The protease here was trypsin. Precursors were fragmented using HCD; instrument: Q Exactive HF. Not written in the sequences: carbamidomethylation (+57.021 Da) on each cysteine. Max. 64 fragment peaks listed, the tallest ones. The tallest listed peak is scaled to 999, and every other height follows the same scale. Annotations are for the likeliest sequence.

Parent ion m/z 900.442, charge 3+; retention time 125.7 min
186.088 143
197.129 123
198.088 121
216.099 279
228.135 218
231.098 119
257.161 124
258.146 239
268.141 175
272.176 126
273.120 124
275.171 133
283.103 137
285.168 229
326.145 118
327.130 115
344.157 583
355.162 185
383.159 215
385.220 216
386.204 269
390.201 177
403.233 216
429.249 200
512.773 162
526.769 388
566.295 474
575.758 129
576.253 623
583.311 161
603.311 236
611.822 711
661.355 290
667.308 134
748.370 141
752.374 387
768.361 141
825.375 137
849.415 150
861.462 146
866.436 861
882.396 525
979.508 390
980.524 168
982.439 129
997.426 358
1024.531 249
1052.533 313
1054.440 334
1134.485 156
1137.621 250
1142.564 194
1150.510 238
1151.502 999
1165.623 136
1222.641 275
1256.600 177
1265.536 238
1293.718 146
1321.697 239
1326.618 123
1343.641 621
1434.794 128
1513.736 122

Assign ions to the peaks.
- y3 +NEK, 390.201
- y5 +NY, 667.308
- y6 +T, 768.361
- y7 +G, 825.375
- y8 +G, 882.396
- y9 +S(+27.99), 997.426
- y10 +G, 1054.440
- y11 +P, 1151.502
- y11++, 576.253
- y12 +N, 1265.536
- b2 +QR, 285.168
- b9, 1052.533
- b9++, 526.769
- b10 +I, 1165.623
- b10++, 583.311
- b11 +G, 1222.641
- b11++, 611.822
- b12 +V, 1321.697
- b12++, 661.355
- b13 +I, 1434.794
- y2-H2O, 258.146
- y11-NH3, 1134.485
- b2-NH3, 268.141
- b8-NH3, 849.415
- b11-NH3++, 603.311
- a9, 1024.531
- a10, 1137.621
- a12, 1293.718
- internal GQ, 186.088
- internal TN-H2O, 198.088
- internal TN, 216.099
- internal IN, 228.135
- internal GTN, 273.120
- internal PGS(+27.99)G, 327.130

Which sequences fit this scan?
QRPGQGLEWIGVINPGS(+27.99)GGTNYNEK 90%

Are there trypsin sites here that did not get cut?
None.

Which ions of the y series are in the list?
y3, y5, y6, y7, y8, y9, y10, y11 and y12.

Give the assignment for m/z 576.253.
m/z 576.253 is identified as y11++, representing the last 11 residues (PGSGGTNYNEK), charge 2+.

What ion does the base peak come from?
The ion y11 gives the peak at m/z 1151.502; it corresponds to the last 11 residues (PGSGGTNYNEK), charge 1+.